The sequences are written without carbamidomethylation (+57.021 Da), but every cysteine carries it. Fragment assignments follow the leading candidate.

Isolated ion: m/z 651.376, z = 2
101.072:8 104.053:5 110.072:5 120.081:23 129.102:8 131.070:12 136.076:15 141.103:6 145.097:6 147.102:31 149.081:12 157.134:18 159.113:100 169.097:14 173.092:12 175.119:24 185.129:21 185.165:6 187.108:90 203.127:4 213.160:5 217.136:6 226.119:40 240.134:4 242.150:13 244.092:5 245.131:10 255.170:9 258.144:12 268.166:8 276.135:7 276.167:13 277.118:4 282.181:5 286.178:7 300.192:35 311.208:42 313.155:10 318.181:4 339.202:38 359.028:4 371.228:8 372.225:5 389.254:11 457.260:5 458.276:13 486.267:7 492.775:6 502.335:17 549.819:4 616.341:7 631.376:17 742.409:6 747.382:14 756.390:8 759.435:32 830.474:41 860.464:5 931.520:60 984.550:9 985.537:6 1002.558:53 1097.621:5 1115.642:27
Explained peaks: Q immonium (101.072); internal AT-CO (145.097); internal LA-CO (157.134); a2 (159.113); b2-H2O (169.097); internal AT (173.092); y1 (175.119); internal LA (185.129); internal VL-CO (185.165); b2 (187.108); internal VL (213.160); internal LAT-H2O (268.166); y2 (276.167); b3-H2O (282.181); internal LAT (286.178); b3 (300.192); b4 (371.228); y3-NH3 (372.225); y3 (389.254); y8-H2O++ (457.260); y9-H2O++ (492.775); y4 (502.335); y5 (631.376); y6-NH3 (742.409); y6 (759.435); y7 (830.474); y8 (931.520); y9-H2O (984.550); y9-NH3 (985.537); y9 (1002.558); y10-H2O (1097.621); y10 (1115.642)
Best hit: SVLATAQELLTR (99%)
Chemical formula: C56H100N16O19; Calculated monoisotopic mass: 1300.7351 Da; Explained intensity: 64%; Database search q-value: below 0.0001; Protein match: MYND-type domain-containing protein (CHLRE_02g087000v5, A0A2K3E0Z5); Precursor neutral mass: 1300.737 Da; Stretches of unproven order: S1-V2

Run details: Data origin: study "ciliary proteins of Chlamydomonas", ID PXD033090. Sample organism: Chlamydomonas reinhardtii. Sample details: strain: 21gr (CC-1690, mt+); genotype: wild type; material: cilia. Protease used: trypsin. Peptides were fragmented with HCD and the spectra were recorded on Q Exactive HF.